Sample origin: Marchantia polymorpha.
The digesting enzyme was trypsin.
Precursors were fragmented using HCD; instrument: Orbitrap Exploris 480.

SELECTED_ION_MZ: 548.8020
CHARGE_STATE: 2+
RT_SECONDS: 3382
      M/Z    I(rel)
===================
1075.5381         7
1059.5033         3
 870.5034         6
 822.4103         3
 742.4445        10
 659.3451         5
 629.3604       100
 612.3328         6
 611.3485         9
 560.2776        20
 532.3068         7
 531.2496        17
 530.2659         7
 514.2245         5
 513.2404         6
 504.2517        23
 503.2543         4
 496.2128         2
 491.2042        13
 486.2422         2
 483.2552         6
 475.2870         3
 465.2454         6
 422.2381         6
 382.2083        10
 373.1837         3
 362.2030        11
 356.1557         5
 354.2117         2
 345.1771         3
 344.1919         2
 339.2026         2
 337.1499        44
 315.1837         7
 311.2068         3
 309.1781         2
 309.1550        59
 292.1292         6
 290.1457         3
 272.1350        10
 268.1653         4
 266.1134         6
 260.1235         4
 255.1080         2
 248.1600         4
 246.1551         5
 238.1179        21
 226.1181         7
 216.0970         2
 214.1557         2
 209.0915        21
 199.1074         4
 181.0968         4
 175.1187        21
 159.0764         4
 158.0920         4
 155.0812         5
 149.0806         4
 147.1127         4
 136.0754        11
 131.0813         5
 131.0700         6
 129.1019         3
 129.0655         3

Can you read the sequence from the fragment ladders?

Neutral mass 1095.589 Da (precursor m/z 548.8020, 2+).

From the C-terminus, the y series, with water plus one proton (19.018) as its origin:
y1 147.1127: +128.0949 = K
y2 248.1600: +101.0473 = T
y3 362.2030: +114.0430 = N
y4 475.2870: +113.0840 = L/I
y5 532.3068: +57.0198 = G
y6 629.3604: +97.0536 = P
y7 742.4445: +113.0841 = L/I
y 870.5034: +128.0589 = a gap that may be Q, or A + G (this step gives no order)
From the last y ion up to MH+: 226.09 = a gap that may be E + P (this step gives no order)

That gives [226.09 Da][128.0589 Da]LPGLNTK; these steps do not settle the rest. Read L as L or I.

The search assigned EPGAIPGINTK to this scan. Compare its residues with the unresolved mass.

EP accounts for the 226.09 gap (calc. 226.095).
GA accounts for the 128.0589 gap (calc. 128.059).
Whole peptide: calculated 1095.592 Da, measured 1095.589.

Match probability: 99%
Peaks accounted for:
147.1127,y1
248.1600,y2
362.2030,y3
475.2870,y4
532.3068,y5
629.3604,y6
315.1837,y6 2+
742.4445,y7
870.5034,y9
129.1019,y1-H2O
344.1919,y3-H2O
345.1771,y3-NH3
611.3485,y6-H2O
612.3328,y6-NH3
209.0915,b2-H2O
266.1134,b3-H2O
337.1499,b4-H2O
199.1074,a2
129.0655,internal GA
155.0812,internal PG
216.0970,internal NT
226.1181,internal PGA
268.1653,internal IPG
339.2026,internal PGAI
382.2083,internal PGIN
483.2552,internal PGINT